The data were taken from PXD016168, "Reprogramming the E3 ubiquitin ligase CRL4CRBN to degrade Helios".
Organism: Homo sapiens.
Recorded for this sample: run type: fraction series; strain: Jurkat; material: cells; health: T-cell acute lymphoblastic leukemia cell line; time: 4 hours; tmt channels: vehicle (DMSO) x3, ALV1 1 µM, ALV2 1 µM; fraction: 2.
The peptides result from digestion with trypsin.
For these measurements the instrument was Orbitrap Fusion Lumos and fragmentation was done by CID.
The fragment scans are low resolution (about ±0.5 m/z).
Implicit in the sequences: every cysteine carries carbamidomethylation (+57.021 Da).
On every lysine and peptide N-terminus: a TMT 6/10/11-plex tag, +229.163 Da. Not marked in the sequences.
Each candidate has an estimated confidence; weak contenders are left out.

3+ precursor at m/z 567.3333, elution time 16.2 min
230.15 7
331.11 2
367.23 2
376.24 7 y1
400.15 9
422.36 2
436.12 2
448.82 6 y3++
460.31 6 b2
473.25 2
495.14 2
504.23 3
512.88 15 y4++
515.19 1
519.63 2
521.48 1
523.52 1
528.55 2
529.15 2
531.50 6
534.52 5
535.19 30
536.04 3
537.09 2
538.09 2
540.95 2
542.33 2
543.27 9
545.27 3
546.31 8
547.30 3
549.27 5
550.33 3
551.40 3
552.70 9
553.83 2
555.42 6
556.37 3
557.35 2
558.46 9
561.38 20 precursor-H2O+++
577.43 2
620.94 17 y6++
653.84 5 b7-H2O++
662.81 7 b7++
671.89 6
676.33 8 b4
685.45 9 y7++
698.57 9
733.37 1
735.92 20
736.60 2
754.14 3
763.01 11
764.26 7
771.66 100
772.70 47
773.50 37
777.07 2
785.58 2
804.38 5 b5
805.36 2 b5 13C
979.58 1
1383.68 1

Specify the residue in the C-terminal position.
Lysine, K.

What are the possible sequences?
- TESEQYKK - confident, 99%

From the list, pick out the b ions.
b2, b4, b5 and b7.

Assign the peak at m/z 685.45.
m/z 685.45 represents y7++, namely the last 7 residues (ESEQYKK), charge 2+.

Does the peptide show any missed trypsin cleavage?
1, located after K7.